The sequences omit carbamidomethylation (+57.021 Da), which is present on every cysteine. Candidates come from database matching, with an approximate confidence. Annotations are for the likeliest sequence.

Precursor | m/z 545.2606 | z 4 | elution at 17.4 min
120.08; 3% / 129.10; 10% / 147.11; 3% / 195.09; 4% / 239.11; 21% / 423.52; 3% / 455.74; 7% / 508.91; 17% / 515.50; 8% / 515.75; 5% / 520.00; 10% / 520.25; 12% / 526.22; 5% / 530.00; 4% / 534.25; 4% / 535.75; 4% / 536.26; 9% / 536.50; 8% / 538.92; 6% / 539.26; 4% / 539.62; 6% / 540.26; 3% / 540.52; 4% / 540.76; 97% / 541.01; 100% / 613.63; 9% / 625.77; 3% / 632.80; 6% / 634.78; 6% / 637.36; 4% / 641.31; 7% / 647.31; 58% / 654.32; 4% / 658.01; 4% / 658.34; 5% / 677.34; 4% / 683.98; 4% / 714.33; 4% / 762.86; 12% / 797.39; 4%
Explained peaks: y1 147.11, y6 637.36, y7 797.39, y8(2+) 455.74, y11(2+) 632.80, y12(2+) 714.33, y13(2+) 762.86, y13(3+) 508.91, y16(3+) 613.63, y17(3+) 647.31, y18(4+) 520.00, b2 239.11, b5 526.22, b6 654.32, b11(2+) 634.78, b11(3+) 423.52, y1-18 129.10, b11-18(2+) 625.77, precursor-18(4+) 540.76, precursor-17(4+) 541.01, immonium F 120.08, y18(4+) 13C 520.25
Suggested sequence: THTGEKPYGCHLCGKAFSK, probability 0.99
Monoisotopic mass: 2177.0146 Da | Share of listed intensity explained: 81% | Backbone bonds with an ion: 11 of 18

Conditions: Experimental condition: run type: standard. Which fragmentation method? HCD. No biological sample was used; the peptides were synthesised.